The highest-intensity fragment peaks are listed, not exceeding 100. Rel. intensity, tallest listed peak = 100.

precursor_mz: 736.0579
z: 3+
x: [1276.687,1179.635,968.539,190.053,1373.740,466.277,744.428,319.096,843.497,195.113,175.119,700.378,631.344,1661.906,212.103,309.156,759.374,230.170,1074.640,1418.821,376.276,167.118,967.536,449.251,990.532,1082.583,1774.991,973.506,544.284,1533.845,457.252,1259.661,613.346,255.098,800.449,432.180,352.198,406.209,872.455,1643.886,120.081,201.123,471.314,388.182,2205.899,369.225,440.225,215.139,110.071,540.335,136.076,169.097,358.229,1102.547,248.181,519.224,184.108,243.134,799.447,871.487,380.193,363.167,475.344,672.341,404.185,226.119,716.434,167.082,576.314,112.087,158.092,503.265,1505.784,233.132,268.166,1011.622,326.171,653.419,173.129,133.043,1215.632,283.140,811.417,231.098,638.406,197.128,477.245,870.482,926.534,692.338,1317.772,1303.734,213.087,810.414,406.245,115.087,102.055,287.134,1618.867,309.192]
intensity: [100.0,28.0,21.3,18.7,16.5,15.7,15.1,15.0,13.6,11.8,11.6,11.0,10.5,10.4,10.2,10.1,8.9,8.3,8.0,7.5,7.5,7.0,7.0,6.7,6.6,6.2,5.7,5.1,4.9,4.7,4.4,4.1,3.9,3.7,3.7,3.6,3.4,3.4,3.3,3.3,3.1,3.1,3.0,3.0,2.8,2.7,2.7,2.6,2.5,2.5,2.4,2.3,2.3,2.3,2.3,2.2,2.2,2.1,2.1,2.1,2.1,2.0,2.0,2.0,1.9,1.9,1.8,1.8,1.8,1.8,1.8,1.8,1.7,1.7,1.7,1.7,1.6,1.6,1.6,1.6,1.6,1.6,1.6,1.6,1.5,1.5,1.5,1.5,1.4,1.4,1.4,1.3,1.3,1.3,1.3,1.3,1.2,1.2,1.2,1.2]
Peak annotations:
| m/z | ion |
|---|---|
| 190.053 | b1 |
| 319.096 | b2 |
| 1661.906 | y12 |
| 230.170 | intact tag |
| 1074.640 | y7 |
| 1418.821 | y10 |
| 376.276 | y1 |
| 1774.991 | y13 |
| 1533.845 | y11 |
| 255.098 | b2-64 |
| 432.180 | b3 |
| 1643.886 | y12-18 |
| 136.076 | Imm-Y |
| 475.344 | y2 |
| 404.185 | a3 |
| 112.087 | Imm-R-17 |
| 638.406 | y3 |
| 1317.772 | y9 |
| 102.055 | Imm-E |
Assignment: [Acetyl]-M[Oxidation]ELIQDTSRPPLEYVK[TMT6plex] [secure, 98%]
Molecular formula: C95[13C]4H161N22[15N]O31S; Share of listed intensity explained: 19%; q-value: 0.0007; Residues whose order the peaks leave open: S8-R9, P10-E13

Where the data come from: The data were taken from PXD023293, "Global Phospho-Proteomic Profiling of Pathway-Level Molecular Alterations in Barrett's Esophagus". The sample material stems from Homo sapiens. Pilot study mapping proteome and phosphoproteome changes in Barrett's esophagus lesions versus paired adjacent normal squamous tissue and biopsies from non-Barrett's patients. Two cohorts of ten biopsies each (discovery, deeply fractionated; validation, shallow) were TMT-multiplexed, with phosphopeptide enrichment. Experimental condition: material: esophageal biopsy; multiplexed: Barrett's esophagus, paired adjacent normal and non-Barrett's control biopsies. Proteins were subjected to digestion with trypsin. These spectra were measured on Q Exactive HF-X. Peaks come from MaxQuant's processed lists, in which most multiply charged fragments are given as 1+.